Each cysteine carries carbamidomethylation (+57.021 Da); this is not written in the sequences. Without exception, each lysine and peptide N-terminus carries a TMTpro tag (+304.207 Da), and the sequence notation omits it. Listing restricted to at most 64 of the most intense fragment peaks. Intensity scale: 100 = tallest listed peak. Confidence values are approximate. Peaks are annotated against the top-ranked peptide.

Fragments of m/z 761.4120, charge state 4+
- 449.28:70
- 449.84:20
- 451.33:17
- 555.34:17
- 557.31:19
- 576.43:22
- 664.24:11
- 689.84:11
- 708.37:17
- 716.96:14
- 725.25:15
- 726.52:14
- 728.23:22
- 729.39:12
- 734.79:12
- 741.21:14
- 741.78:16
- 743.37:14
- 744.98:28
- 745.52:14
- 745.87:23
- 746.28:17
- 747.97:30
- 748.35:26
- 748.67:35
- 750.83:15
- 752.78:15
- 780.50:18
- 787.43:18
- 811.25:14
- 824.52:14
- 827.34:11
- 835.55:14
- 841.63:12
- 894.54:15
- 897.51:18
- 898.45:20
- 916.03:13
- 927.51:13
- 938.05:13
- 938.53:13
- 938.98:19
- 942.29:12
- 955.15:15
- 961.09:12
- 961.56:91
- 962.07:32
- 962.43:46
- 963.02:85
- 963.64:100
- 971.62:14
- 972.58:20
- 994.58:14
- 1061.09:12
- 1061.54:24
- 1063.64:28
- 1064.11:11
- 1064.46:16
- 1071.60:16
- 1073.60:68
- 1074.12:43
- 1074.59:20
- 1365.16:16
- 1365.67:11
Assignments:
- a2, 449.28
- y10²⁺, 555.34
- b3, 576.43
- b5, 780.50
- y13²⁺, 835.55
- y8, 897.51
- b6, 927.51
- b12²⁺, 938.98
- b15²⁺, 1073.60
Leading candidate: TAVFGFETSEAKGPDGMALPRPR
Confidence: fairly high
Modified residues: only the fixed ones | Calculated mass: 3041.6254 Da | Precursor mass error: -2.1 ppm | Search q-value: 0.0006 | Residues whose order the peaks leave open: T1-V3, F4-G5, E7-E10, A11-K12, P14-D15, G16-R23

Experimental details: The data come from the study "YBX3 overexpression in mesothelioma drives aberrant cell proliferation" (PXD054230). The sample derives from Homo sapiens. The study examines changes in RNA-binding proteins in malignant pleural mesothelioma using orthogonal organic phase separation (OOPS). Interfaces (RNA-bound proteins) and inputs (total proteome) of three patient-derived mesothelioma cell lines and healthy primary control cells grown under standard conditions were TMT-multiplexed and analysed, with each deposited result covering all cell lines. Sample details: material: cultured cells; mixed conditions: mesothelioma patient-derived cell lines 7T, 8T, 13T and healthy primary control cells. The sample was digested using trypsin. MS2 spectra: CID, acquired on Orbitrap Fusion Lumos. Fragments were measured at unit resolution, so match them within 0.5 m/z.